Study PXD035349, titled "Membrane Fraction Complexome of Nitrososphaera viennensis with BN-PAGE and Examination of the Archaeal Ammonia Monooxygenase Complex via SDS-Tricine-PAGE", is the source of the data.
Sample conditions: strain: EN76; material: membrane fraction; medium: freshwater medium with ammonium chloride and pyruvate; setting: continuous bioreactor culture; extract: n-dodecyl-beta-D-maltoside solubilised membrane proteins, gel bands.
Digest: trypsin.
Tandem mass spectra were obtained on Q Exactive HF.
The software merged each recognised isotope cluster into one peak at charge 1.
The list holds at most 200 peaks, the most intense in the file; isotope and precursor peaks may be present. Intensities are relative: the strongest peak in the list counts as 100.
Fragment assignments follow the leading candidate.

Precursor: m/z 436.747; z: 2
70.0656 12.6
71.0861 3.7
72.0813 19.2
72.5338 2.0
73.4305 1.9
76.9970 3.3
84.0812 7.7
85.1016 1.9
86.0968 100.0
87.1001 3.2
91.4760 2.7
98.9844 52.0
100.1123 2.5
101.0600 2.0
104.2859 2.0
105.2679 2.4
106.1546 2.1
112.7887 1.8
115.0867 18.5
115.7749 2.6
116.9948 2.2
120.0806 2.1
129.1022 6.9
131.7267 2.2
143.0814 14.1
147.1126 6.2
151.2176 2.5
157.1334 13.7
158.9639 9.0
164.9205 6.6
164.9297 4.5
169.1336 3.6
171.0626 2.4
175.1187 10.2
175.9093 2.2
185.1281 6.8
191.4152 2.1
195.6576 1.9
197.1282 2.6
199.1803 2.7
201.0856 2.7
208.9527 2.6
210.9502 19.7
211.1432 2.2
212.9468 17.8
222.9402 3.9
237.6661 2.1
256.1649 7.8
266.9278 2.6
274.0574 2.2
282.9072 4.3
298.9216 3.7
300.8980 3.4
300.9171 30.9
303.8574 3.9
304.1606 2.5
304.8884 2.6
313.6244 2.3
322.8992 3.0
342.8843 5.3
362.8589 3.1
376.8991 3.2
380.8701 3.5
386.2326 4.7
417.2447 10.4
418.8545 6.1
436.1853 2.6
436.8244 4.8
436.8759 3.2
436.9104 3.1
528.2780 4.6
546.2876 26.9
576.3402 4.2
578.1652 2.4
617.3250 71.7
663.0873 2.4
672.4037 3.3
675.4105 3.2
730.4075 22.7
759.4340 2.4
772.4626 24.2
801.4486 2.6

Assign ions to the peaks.
175.1187 = y1; 304.1606 = y2; 417.2447 = y3; 546.2876 = y4; 617.3250 = y5; 730.4075 = y6; 801.4486 = y7; 143.0814 = b2; 256.1649 = b3; 528.2780 = y4-H2O; 115.0867 = a2; 157.1334 = AI-CO internal; 185.1281 = AI internal; 201.0856 = AE internal; 86.0968 = immonium L/I; 87.1001 = immonium L/I iso1

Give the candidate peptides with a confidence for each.
AAIAELER
Estimated confidence: 0.99

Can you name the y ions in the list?
y1, y2, y3, y4, y5, y6 and y7.

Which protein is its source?
NFACT RNA-binding domain-containing protein (NVIE_022860, A0A060HSU3), residues 75 to 82.

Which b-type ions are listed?
b2 and b3.